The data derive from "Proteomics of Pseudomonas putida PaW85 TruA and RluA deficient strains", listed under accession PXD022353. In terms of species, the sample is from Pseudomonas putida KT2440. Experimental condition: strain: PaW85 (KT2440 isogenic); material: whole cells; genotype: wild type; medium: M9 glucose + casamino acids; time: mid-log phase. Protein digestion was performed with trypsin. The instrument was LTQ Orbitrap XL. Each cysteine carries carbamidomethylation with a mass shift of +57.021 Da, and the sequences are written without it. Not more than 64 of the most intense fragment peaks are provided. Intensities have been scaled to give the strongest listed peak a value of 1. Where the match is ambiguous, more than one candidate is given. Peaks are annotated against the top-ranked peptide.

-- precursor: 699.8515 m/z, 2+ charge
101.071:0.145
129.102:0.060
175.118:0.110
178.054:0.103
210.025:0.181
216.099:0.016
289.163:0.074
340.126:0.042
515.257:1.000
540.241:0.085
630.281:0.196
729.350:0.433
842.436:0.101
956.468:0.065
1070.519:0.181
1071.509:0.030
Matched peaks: 101.071 immonium Q, 175.118 y1, 216.099 int SQ, 289.163 y2, 515.257 y4, 540.241 b5-NH3, 630.281 y5, 729.350 y6, 842.436 y7, 956.468 y8, 1070.519 y9
Plausible peptides:
  LSQNNIVDPENR 0.99
PTMs: none
Molecular formula: C57H95N19O22
Monoisotopic mass: 1397.6899 Da
Precursor mass error: -1.0 ppm
Bonds covered: 8 of 11
Source protein: Cofactor of beta-methylthiolation of ribosomal protein S12 (ycaO, Q88GU7)
Location: 71-82
Organism: Pseudomonas putida
Precursor neutral mass: 1397.688 Da
Residues whose order the peaks leave open: L1-Q3, P9-E10